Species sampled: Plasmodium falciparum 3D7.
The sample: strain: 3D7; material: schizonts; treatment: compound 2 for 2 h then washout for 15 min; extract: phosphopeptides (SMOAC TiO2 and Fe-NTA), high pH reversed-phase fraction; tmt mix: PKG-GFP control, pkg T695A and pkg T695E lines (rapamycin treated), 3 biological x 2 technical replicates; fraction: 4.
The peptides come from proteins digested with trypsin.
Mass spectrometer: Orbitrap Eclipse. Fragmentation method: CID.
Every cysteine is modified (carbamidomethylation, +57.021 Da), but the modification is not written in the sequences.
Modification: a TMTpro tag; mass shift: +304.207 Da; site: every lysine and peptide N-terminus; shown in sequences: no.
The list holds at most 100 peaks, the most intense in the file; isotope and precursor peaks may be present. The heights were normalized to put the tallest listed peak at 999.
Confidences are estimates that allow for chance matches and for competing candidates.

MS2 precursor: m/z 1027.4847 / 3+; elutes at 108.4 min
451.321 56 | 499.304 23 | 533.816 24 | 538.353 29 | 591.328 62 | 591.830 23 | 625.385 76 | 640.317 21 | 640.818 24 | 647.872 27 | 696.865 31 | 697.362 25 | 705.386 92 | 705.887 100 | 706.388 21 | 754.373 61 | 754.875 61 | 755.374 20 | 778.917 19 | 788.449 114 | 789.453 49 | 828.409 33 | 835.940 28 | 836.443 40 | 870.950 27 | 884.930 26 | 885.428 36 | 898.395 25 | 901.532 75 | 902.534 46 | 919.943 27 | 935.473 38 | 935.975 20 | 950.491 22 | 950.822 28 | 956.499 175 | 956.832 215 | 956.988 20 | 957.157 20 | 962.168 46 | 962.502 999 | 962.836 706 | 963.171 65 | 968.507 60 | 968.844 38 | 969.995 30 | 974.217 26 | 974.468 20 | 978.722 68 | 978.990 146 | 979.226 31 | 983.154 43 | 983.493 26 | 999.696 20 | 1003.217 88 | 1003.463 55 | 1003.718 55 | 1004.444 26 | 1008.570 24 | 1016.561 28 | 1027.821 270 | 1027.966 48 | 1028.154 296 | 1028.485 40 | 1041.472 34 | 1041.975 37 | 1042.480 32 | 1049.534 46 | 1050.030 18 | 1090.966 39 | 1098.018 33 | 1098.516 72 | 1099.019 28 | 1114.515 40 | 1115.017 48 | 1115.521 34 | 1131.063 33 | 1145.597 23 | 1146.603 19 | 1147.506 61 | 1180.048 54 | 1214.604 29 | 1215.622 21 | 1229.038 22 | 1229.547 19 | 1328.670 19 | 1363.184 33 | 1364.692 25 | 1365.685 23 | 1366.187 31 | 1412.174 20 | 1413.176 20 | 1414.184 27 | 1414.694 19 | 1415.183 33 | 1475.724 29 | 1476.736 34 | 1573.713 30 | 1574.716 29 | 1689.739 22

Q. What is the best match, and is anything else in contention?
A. EKMS[Phospho]DIDFNS[Phospho]EDIYSSK
ID confidence: high, 99%
Not ruled out: none

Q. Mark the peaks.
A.
- y1, 451.321
- b3++, 499.304
- b4-H3PO4++, 533.816
- y2, 538.353
- b5-H3PO4++, 591.328
- b5-H3PO4++ isotope, 591.830
- y3, 625.385
- b5++, 640.317
- b5++ isotope, 640.818
- b6-H3PO4++, 647.872
- b6++, 696.865
- b6++ isotope, 697.362
- b7-H3PO4++, 705.386
- b7-H3PO4++ isotope, 705.887
- b7-H3PO4++ 2nd isotope, 706.388
- b7++, 754.373
- b7++ isotope, 754.875
- b7++ 2nd isotope, 755.374
- b8-H3PO4++, 778.917
- y4, 788.449
- y4 isotope, 789.453
- b9-H3PO4++, 835.940
- b9-H3PO4++ isotope, 836.443
- b9++, 884.930
- b9++ isotope, 885.428
- y5, 901.532
- y5 isotope, 902.534
- y6, 1016.561
- b12-H3PO4++, 1041.472
- b12-H3PO4++ isotope, 1041.975
- b12-H3PO4++ 2nd isotope, 1042.480
- b13-H3PO4++, 1098.018
- b13-H3PO4++ isotope, 1098.516
- b13-H3PO4++ 2nd isotope, 1099.019
- y7, 1145.597
- y7 isotope, 1146.603
- y9-H3PO4, 1328.670
- y10-H3PO4, 1475.724
- y10-H3PO4 isotope, 1476.736
- y10, 1573.713
- y10 isotope, 1574.716